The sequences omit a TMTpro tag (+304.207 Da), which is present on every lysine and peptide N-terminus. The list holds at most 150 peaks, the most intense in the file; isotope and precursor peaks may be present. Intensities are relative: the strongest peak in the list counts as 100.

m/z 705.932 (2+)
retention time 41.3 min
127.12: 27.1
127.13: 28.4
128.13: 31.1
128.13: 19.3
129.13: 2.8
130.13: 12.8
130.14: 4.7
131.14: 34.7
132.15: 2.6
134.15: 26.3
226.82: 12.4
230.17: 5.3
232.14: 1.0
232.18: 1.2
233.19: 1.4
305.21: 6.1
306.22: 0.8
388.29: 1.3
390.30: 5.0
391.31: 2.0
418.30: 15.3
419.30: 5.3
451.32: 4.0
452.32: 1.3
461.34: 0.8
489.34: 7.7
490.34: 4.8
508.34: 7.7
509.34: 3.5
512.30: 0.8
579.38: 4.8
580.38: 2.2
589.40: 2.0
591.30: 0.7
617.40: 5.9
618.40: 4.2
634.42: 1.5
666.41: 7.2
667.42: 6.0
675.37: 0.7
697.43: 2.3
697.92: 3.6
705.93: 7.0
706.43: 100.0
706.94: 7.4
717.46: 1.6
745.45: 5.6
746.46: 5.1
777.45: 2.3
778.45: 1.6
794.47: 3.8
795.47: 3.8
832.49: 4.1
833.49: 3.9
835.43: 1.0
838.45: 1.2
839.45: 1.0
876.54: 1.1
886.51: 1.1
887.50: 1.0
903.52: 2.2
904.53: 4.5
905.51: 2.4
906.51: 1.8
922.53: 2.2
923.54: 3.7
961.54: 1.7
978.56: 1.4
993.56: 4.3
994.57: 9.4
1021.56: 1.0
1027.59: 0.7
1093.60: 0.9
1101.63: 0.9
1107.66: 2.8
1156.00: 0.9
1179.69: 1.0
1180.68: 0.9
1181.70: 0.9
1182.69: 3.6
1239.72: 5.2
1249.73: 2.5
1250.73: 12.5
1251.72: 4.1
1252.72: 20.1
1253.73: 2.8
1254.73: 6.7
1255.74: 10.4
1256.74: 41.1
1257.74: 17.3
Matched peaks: 451.32 y1 +K, 508.34 y2 +G, 579.38 y3 +A, 666.41 y4 +S, 794.47 y5 +Q, 922.53 y6 +Q, 993.56 y7 +A, 418.30 b1 +L, 489.34 b2 +A, 617.40 b3 +Q, 745.45 b4 +Q, 832.49 b5 +S, 903.52 b6 +A, 777.45 y5-17, 904.53 y6-18, 390.30 a1, 461.34 a2, 589.40 a3, 717.46 a4, 705.93 precursor^2, 305.21 tag ion, 127.12 reporter ion, 127.13 reporter ion, 128.13 reporter ion, 128.13 reporter ion, 129.13 reporter ion, 130.13 reporter ion, 130.14 reporter ion, 131.14 reporter ion, 132.15 reporter ion, 134.15 reporter ion, 306.22 tag ion iso1, 391.31 a1 iso1, 419.30 b1 iso1, 452.32 y1 iso1, 490.34 b2 iso1, 509.34 y2 iso1, 580.38 y3 iso1, 618.40 b3 iso1, 667.42 y4 iso1, 795.47 y5 iso1, 833.49 b5 iso1
Potential peptides: {"LAQQSAGK": 0.99}
PTMs: only the fixed ones; Calculated mass: 1409.8488 Da; Explained intensity: 52%; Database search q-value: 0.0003; Neutral mass: 1409.849 Da; Order not fixed by the main ion series: none

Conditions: Peptides were generated by digestion with trypsin. Instrument = Orbitrap Fusion Lumos.